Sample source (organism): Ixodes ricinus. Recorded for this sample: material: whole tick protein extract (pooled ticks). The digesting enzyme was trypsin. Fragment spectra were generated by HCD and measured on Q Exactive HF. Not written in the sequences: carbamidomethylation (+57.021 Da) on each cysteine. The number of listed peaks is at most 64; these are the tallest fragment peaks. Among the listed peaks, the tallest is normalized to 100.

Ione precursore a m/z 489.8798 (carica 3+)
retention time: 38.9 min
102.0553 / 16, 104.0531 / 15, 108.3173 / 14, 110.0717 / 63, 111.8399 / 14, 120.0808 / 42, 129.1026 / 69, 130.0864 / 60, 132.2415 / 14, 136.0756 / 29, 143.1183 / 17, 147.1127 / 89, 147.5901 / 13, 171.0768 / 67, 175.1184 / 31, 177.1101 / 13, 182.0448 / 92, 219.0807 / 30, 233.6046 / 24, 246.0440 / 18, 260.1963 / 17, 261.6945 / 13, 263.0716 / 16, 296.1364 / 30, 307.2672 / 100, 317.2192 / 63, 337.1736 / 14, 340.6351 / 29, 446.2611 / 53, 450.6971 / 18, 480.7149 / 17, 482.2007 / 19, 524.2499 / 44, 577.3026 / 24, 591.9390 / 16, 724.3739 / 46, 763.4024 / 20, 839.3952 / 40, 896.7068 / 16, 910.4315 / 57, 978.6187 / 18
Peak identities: y1 147.11; y1-18 129.10; immonium H 110.07; y3 317.22; y1-17 130.09; y8 910.43; y4 446.26; y6 724.37; y9^2+ 524.25; immonium F 120.08; y7 839.40; int. GTH 296.14; y5 577.30; y2 260.20; immonium E 102.06; b2 263.07; immonium M 104.05
Peptide: DM(ox)GTHADFMEGLK
ID confidence: 99%
Chemical formula: C61H94N16O22S2
Calculated monoisotopic mass: 1466.6170 Da
Matched intensity: 53%
Cleavages seen: 10 of 12
Observed mass: 1466.618 Da